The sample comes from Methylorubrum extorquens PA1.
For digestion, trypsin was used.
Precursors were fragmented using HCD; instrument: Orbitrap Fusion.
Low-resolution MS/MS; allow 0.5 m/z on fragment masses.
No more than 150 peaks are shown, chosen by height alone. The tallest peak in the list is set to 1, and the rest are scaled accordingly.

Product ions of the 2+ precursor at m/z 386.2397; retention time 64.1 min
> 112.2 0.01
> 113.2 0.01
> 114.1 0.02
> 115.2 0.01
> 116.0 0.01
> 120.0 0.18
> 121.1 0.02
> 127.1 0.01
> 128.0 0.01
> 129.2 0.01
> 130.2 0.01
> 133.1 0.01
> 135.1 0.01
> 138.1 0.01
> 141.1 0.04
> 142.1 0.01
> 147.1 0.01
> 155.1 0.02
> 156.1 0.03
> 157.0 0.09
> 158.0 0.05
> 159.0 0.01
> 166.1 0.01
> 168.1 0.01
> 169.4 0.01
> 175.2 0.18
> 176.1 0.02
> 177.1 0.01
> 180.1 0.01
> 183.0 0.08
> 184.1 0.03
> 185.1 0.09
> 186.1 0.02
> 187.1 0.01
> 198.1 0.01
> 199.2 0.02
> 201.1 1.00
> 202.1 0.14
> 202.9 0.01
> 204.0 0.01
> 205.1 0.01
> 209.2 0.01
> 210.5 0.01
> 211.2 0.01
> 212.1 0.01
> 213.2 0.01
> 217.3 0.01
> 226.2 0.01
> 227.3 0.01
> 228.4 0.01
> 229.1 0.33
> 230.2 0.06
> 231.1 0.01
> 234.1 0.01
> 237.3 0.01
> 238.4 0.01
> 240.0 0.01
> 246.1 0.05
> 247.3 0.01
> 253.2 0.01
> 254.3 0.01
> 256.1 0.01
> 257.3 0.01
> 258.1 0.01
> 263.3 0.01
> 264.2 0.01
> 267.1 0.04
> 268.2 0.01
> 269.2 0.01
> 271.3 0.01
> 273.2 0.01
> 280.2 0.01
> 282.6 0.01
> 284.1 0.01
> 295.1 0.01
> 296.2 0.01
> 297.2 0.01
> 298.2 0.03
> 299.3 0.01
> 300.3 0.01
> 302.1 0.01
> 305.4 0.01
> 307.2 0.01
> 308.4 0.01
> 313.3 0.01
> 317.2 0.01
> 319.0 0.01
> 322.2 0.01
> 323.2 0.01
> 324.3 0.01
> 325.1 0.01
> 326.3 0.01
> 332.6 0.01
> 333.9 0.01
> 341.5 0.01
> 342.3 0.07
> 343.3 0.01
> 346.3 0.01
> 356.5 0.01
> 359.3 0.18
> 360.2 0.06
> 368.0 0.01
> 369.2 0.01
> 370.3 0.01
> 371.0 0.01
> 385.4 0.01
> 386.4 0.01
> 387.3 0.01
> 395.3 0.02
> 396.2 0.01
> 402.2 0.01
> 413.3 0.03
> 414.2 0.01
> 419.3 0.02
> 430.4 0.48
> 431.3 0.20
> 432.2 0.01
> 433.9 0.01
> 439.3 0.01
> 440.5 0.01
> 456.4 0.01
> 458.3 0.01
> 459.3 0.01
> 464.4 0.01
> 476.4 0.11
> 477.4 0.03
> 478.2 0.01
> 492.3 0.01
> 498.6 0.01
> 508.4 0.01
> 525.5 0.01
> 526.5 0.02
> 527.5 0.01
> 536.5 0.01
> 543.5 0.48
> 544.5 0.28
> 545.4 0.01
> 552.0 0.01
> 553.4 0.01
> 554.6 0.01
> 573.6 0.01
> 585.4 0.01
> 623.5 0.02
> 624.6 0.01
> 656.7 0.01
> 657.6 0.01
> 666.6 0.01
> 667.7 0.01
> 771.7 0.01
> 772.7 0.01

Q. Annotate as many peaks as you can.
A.
157.0: y1-18
175.2: y1
201.1: a2
229.1: b2
246.1: y2
359.3: y3
360.2: y3+i
395.3: b4-18
396.2: b4-18+i
430.4: y4
543.5: y5

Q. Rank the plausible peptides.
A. DLLALAR (secure, 98%)